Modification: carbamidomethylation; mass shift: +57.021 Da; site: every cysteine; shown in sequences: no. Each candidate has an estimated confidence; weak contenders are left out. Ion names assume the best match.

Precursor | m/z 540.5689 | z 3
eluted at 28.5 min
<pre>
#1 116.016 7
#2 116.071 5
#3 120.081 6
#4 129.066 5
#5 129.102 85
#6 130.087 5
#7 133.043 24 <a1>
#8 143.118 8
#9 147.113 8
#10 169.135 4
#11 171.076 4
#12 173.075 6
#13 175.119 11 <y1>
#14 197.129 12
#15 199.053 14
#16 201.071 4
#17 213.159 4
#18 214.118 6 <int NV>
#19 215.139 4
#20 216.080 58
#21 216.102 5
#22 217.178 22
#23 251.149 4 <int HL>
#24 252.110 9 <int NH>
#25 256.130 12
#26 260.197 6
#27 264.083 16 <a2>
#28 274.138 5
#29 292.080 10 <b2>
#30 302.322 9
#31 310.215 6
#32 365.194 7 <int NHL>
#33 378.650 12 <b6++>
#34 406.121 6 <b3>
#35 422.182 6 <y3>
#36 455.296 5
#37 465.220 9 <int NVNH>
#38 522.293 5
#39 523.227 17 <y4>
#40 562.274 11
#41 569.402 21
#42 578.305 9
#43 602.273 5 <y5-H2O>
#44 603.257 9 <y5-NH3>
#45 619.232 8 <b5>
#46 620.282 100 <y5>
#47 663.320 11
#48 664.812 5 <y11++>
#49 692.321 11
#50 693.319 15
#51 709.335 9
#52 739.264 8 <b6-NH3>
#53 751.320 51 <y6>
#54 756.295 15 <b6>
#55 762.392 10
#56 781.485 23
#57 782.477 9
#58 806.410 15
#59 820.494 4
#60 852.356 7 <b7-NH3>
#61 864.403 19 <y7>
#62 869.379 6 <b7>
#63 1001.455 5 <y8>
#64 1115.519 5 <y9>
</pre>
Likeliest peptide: CMNVNHLMPTSCR
ID confidence: near certain, 99%
Competing matches: nothing close
Theoretical neutral mass: 1618.6837 Da
Mass error: +0.7 ppm
Matched intensity: 45%
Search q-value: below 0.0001
Organism: Giardia duodenalis
Neutral mass: 1618.685 Da
Residues the ladder does not order: C1-M2, S11-C12

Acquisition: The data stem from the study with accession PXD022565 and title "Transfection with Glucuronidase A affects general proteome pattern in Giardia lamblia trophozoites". Sampled organism(s): Giardia duodenalis assemblage B. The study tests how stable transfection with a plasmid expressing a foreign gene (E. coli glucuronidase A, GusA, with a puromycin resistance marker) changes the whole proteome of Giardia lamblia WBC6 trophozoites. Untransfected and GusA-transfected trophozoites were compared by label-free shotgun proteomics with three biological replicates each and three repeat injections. Conditions of this sample: strain: WBC6; material: trophozoites; genotype: wild type (untransfected); medium: modified TYI-S-33. Digestion of the proteins employed trypsin. Instrument: Q Exactive HF, HCD.